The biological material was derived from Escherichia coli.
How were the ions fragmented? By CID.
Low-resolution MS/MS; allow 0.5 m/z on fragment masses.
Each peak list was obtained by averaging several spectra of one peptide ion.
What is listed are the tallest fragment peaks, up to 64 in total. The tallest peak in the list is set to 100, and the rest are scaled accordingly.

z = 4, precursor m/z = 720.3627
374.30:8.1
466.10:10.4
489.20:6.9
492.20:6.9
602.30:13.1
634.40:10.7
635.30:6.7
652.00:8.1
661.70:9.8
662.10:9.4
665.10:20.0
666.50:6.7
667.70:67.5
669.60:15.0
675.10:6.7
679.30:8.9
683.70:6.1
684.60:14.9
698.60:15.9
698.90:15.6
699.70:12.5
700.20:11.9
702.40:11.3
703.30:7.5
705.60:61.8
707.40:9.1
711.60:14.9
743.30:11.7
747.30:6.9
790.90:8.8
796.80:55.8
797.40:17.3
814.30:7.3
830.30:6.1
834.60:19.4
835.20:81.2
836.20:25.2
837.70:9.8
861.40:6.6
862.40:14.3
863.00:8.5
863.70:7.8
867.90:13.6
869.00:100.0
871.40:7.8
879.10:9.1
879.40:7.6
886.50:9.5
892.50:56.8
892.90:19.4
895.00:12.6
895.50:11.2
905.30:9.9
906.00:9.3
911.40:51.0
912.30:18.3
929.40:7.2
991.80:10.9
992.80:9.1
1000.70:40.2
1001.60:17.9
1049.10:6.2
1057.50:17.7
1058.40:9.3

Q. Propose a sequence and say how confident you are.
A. FGATDC(cam)INPNDYDKPIKDVLLDINK
Assignment confidence: confident
Lower-ranked matches: none

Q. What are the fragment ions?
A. [(835.20, "y21+++"), (667.70, "y17+++"), (705.60, "y18+++"), (892.50, "y23+++"), (796.80, "y20+++"), (911.40, "b16++ or y24+++"), (1000.70, "y17++"), (1057.50, "y9+ or y18++"), (698.60, "y12++"), (602.30, "y5+"), (895.00, "y15++"), (743.30, "y19+++"), (837.70, "y14++"), (374.30, "y3+"), (879.40, "b8+"), (929.40, "y8+"), (492.20, "b5+"), (489.20, "y4+"), (861.40, "b8-H2O+")]

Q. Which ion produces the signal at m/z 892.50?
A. What appears at m/z 892.50 is y23+++, namely the last 23 residues (ATDCINPNDYDKPIKDVLLDINK), charge 3+.

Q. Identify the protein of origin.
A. S-(hydroxymethyl)glutathione dehydrogenase (frmA, P25437), residues 230 to 254.